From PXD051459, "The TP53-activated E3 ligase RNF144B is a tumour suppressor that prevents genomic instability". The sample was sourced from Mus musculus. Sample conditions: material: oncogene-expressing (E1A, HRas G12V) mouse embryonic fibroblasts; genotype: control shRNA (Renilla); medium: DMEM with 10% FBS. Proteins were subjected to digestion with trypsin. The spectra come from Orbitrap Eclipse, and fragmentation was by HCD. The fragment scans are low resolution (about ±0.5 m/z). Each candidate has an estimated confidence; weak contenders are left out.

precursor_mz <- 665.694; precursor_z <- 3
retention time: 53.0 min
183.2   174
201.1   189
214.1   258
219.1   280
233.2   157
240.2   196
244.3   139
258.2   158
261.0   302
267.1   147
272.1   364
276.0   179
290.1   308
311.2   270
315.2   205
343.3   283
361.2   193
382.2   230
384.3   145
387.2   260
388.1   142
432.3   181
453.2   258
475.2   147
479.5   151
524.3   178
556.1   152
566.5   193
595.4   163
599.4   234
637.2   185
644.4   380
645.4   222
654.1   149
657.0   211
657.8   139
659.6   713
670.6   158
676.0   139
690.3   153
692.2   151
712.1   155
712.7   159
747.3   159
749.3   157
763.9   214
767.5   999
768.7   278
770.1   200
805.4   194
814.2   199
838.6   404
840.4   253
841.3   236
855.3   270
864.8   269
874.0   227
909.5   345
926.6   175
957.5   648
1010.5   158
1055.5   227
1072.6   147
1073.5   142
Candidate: AFAAAAPAAAATTAAPAAAAAPAK, firm, 99%
Mods: none | Elemental formula: C89H143N25O27 | Bonds covered: 13 of 23 | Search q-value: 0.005 | Protein: Large ribosomal subunit protein uL10 (Rplp0, P14869) | Position in protein: 274-297 | Observed mass: 1994.060 Da | Cleavage: one end was not made by the enzyme
Fragment annotation:
| m/z | ion |
|---|---|
| 315.2 | y3 |
| 599.4 | y7 |
| 767.5 | y9 |
| 384.3 | y9^2+ |
| 838.6 | y10 |
| 909.5 | y11 |
| 1010.5 | y12 |
| 747.3 | y18^2+ |
| 219.1 | b2 |
| 290.1 | b3 |
| 361.2 | b4 |
| 432.3 | b5 |
| 770.1 | b19^2+ |
| 805.4 | b20^2+ |
| 272.1 | b3-H2O |
| 201.1 | b2-H2O or y2-NH3 |
| 659.6 | precursor-H2O^3+ |
| 768.7 | y9 isotope |